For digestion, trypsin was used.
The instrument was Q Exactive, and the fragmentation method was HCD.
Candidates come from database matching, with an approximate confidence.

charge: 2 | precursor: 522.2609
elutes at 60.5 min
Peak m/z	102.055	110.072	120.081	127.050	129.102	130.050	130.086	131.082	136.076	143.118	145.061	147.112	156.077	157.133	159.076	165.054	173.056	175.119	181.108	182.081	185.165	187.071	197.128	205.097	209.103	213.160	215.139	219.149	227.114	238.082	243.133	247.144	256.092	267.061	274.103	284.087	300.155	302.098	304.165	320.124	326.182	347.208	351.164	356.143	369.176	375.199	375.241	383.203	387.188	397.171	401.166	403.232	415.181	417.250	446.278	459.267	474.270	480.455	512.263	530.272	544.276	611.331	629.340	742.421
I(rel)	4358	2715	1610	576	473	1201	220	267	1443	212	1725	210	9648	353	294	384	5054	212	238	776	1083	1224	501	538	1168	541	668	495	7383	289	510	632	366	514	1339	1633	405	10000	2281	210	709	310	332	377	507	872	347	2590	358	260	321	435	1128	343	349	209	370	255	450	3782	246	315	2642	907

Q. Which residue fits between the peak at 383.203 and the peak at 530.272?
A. The spacing of 147.069 matches phenylalanine (F), whose residue mass is 147.068.

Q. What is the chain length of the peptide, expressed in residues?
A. Residues: 10.

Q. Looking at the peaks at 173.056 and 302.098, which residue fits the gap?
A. Between the peaks lies a gap of 129.042, matching glutamate (E), for which the residue mass is 129.043.

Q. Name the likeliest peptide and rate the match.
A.
- DGEIVFGVAH (prob. 99%)

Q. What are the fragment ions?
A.
  102.055 imm(E)
  110.072 imm(H)
  120.081 imm(F)
  145.061 a2
  156.077 y1
  159.076 int(GE-CO)
  173.056 b2
  185.165 int(IV-CO)
  187.071 int(GE)
  205.097 int(FG)
  209.103 y2-H2O
  213.160 int(IV)
  215.139 int(EI-CO)
  219.149 int(VF-CO)
  227.114 y2
  243.133 int(EI)
  247.144 int(VF)
  274.103 a3
  284.087 b3-H2O
  300.155 int(GEI)
  302.098 b3
  304.165 int(VFG)
  326.182 y3
  375.199 int(FGVA)
  383.203 y4
  387.188 a4
  397.171 b4-H2O
  403.232 int(VFGV)
  415.181 b4
  417.250 int(IVFG)
  530.272 y5
  629.340 y6
  742.421 y7

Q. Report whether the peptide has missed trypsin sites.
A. No.

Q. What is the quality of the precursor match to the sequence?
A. m/z (calc) = 522.2615; error = -1.1 ppm.

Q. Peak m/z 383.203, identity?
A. m/z 383.203 is identified as y4, representing the last 4 residues (GVAH), charge 1+.